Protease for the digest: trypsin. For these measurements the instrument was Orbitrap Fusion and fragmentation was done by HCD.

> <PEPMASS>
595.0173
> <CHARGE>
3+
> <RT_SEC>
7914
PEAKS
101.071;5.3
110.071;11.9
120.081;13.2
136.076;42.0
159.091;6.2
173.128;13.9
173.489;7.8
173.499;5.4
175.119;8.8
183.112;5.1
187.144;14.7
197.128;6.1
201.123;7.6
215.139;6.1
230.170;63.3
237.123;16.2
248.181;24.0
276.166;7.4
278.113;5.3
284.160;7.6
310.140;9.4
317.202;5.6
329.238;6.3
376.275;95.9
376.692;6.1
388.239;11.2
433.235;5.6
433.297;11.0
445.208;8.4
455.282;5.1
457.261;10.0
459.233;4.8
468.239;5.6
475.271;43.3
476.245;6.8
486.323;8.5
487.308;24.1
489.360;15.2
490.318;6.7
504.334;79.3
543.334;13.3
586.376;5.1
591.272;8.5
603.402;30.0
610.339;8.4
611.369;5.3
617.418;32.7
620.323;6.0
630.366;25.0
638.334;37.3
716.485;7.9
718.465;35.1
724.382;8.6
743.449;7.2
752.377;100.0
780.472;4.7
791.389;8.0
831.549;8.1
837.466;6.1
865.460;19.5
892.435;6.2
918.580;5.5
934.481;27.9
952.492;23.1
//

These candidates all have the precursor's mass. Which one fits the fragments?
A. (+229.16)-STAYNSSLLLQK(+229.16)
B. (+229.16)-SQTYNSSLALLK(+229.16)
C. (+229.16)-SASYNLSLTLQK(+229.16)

(+229.16)-SASYNLSLTLQK(+229.16), labeled C. For the b and y ions, the match counts are 4 for A, 3 for B and 13 for C.

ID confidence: very high, 99%
Labelled peaks:
101.071,Imm-Q
136.076,Imm-Y
173.128,internal LS-28
183.112,internal LS-18
187.144,internal LT-28
197.128,internal LT-18
201.123,internal LS
215.139,internal LT
230.170,whole tag
278.113,internal YN
317.202,b1
376.275,y1
388.239,b2
457.261,b3-18
475.271,b3
486.323,y2-18
487.308,y2-17
504.334,y2
610.339,a4
617.418,y3
620.323,b4-18
638.334,b4
718.465,y4
724.382,a5
752.377,b5
831.549,y5
837.466,a6
865.460,b6
918.580,y6
934.481,b7-18
952.492,b7